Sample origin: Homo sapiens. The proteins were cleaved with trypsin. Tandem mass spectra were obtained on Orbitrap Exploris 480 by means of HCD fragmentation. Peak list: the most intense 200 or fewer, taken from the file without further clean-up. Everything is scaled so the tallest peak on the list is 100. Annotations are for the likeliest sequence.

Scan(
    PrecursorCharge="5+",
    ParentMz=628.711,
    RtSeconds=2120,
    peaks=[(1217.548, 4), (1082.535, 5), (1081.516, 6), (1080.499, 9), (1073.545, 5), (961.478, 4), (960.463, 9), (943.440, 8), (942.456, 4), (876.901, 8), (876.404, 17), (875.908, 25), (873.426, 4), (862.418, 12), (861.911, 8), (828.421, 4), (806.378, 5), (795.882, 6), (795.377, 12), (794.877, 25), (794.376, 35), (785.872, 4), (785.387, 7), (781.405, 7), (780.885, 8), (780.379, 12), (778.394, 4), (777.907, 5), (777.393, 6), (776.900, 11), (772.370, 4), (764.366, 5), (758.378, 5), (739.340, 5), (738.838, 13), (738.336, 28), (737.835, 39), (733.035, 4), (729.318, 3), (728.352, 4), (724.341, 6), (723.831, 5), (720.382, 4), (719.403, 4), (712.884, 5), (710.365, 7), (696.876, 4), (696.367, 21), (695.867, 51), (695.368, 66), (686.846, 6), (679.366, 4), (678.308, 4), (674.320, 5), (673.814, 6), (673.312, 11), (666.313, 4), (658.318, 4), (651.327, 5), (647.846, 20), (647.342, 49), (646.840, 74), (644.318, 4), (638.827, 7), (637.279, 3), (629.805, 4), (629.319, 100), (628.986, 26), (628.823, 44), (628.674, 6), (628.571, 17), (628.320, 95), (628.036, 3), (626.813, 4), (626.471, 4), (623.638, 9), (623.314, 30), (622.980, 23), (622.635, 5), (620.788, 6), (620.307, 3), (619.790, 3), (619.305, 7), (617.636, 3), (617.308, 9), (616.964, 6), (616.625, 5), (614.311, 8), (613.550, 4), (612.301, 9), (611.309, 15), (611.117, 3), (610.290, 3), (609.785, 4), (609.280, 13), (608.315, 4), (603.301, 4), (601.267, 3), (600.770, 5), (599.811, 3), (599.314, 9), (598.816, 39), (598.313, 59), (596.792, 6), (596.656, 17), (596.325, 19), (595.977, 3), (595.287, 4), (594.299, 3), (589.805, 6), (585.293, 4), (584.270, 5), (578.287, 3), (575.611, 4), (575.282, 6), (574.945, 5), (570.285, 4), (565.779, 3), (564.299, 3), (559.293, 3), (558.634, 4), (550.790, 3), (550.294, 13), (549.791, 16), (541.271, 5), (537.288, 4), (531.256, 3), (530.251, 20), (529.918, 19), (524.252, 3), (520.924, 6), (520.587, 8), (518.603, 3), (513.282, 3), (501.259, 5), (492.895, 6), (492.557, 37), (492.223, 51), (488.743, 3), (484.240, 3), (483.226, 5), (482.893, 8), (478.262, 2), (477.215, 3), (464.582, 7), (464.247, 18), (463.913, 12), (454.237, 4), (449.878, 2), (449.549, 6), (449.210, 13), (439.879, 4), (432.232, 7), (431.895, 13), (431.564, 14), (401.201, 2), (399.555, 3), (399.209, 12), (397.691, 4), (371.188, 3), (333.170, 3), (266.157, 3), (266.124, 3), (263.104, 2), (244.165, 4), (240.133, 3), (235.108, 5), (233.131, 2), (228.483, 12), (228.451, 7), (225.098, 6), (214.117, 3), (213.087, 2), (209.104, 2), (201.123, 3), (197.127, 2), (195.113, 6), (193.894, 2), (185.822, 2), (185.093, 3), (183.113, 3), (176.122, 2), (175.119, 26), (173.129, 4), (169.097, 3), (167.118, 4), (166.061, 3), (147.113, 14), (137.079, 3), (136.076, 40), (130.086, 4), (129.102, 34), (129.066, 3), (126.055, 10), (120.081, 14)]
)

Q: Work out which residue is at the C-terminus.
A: Arginine, R.

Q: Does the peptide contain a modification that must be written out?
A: No modification to report.

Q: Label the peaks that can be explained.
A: {"120.081": "imm. F", "136.076": "imm. Y", "137.079": "imm. Y isotope", "167.118": "internal PP-CO", "175.119": "y1", "176.122": "y1 isotope", "185.093": "internal PS", "195.113": "internal PP", "266.124": "internal QH", "399.209": "y10+++", "431.564": "y11+++", "431.895": "y11+++ isotope", "432.232": "y11+++ 2nd isotope", "449.210": "b11+++", "449.549": "b11+++ isotope", "463.913": "y12+++", "464.247": "y12+++ isotope", "464.582": "y12+++ 2nd isotope", "492.223": "b12+++", "492.557": "b12+++ isotope", "492.895": "b12+++ 2nd isotope", "501.259": "y8++", "529.918": "b13+++", "530.251": "b13+++ isotope", "541.271": "y9-NH3++", "549.791": "y9++", "550.294": "y9++ isotope", "550.790": "y9++ 2nd isotope", "584.270": "b14+++", "589.805": "y10-NH3++", "598.313": "y10++", "598.816": "y10++ isotope", "599.314": "y10++ 2nd isotope", "599.811": "y10++ 3rd isotope", "600.770": "b10-NH3++", "601.267": "b10-NH3++ isotope", "609.280": "b10++", "609.785": "b10++ isotope", "610.290": "b10++ 2nd isotope", "616.625": "b15+++", "616.964": "b15+++ isotope", "646.840": "y11++", "647.342": "y11++ isotope", "647.846": "y11++ 2nd isotope", "673.312": "b11++", "673.814": "b11++ isotope", "674.320": "b11++ 2nd isotope", "686.846": "y12-NH3++", "695.368": "y12++", "695.867": "y12++ isotope", "696.367": "y12++ 2nd isotope", "729.318": "b12-NH3++", "733.035": "y18+++", "737.835": "b12++", "738.336": "b12++ isotope", "738.838": "b12++ 2nd isotope", "739.340": "b12++ 3rd isotope", "776.900": "y13++", "785.872": "b13-NH3++", "794.376": "b13++", "794.877": "b13++ isotope", "795.377": "b13++ 2nd isotope", "795.882": "b13++ 3rd isotope", "806.378": "b7", "875.908": "b14++", "876.404": "b14++ isotope", "876.901": "b14++ 2nd isotope", "943.440": "b8", "1080.499": "b9", "1217.548": "b10"}

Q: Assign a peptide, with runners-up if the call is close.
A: TRESGFQHHHQELYPPPPPRPSYPER, secure, 99%

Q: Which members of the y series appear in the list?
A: y1, y8, y9, y10, y11, y12, y13 and y18.

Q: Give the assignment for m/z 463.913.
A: At m/z 463.913: y12+++, corresponding to the last 12 residues (PPPPPRPSYPER), charge 3+.

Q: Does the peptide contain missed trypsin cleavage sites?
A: 1 in total, after R2.